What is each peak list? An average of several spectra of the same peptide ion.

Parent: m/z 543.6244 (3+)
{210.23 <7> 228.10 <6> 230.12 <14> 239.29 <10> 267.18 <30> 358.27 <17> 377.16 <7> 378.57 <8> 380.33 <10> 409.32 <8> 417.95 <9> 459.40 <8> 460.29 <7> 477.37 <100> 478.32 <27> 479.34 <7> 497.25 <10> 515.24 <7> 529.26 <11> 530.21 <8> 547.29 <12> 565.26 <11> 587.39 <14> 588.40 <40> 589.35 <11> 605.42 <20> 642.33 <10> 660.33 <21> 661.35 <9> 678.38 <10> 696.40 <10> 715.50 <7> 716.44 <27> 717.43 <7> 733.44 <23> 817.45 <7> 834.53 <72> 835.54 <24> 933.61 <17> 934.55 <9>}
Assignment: STGSYSLVTQQPL(+6)GGK
Estimated confidence: high
Mods: a heavy SILAC label on L13
Protein: DNA-directed RNA polymerase subunit beta (rpoB, P0A8V2)
Location: 1247-1262
Protein's organism: Escherichia coli
Stretches of unproven order: S1-L7, L13-K16
Marked peaks: y4 = 380.33, y5 = 477.37, y5++ = 239.29, y6 = 605.42, y7 = 733.44, y8 = 834.53, y8++ = 417.95, y9 = 933.61, b7 = 696.40, y5-H2O = 459.40, y6-H2O = 587.39, y6-NH3 = 588.40, y7-H2O = 715.50, y7-NH3 = 716.44, y8-NH3 = 817.45, b3-H2O = 228.10, b6-H2O = 565.26, b7-H2O = 678.38, y5 isotope = 478.32, y6-NH3 isotope = 589.35, y7-NH3 isotope = 717.43, y8 isotope = 835.54, y9 isotope = 934.55

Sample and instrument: Organism(s): Escherichia coli. MS/MS fragmentation: HCD. Fragment m/z values are accurate only to about 0.5.